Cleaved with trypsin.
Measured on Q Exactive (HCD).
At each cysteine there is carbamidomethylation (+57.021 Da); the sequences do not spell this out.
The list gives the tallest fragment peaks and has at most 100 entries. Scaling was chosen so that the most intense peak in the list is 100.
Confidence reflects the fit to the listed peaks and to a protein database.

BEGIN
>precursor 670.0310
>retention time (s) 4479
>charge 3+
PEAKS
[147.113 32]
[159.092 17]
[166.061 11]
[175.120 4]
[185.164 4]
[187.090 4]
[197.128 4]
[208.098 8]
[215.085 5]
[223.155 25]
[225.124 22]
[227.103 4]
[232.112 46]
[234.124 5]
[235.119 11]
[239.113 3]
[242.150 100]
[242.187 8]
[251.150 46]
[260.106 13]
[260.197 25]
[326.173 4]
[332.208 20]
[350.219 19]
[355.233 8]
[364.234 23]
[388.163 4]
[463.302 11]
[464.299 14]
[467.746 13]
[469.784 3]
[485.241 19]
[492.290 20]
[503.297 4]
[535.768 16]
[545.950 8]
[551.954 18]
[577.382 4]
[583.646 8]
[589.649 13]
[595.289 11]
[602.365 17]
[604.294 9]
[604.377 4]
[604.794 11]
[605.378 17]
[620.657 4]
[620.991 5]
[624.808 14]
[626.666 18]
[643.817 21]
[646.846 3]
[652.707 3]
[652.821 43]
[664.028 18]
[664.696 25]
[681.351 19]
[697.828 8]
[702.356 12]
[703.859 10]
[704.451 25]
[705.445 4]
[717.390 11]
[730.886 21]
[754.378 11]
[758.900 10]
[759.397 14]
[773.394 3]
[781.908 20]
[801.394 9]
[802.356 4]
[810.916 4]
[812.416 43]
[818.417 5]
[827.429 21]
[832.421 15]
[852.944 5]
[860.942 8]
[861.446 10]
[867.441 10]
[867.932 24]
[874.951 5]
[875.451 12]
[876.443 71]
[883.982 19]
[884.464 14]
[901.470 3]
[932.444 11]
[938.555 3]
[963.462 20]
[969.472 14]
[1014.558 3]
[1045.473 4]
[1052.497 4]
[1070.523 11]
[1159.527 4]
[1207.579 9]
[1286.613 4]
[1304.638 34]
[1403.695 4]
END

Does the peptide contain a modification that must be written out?
The answer is no.

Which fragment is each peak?
242.150 (b_2); 251.150 (IH internal); 652.821 (y_11 2+); 1304.638 (y_11); 147.113 (y_1); 260.197 (y_2); 704.451 (b_6); 223.155 (IH-CO internal); 364.234 (IHI internal); 225.124 (b_2-NH3); 827.429 (y_14 2+); 643.817 (y_11-H2O 2+); 781.908 (b_14 2+); 492.290 (b_4); 350.219 (HIV internal); 485.241 (y_8 2+); 883.982 (y_15 2+); 664.028 (prec-H2O 3+); 551.954 (y_14 3+); 602.365 (y_5); 159.092 (W immonium); 605.378 (b_5); 535.768 (y_9 2+); 832.421 (y_7); 464.299 (a_4); 759.397 (y_13 2+ M+1); 969.472 (y_8); 589.649 (y_15 3+); 875.451 (y_15-NH3 2+); 702.356 (y_12 2+); 235.119 (PH internal); 1070.523 (y_9); 604.794 (y_10 2+ M+1); 595.289 (y_10-H2O 2+); 717.390 (y_6); 463.302 (IHIV internal); 703.859 (b_12 2+); 758.900 (y_13 2+); 604.294 (y_10 2+); 1207.579 (y_10); 242.187 (y_2-H2O); 355.233 (b_3); 818.417 (y_14-H2O 2+); 874.951 (b_15 2+); 197.128 (VP internal); 1286.613 (y_11-H2O); 577.382 (a_5); 1403.695 (y_12); 503.297 (y_4); 938.555 (b_8); 239.113 (HT internal); 773.394 (b_14-NH3 2+); 469.784 (b_8 2+)

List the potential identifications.
  LQIHIVPHTHDDVGWLK [0.99]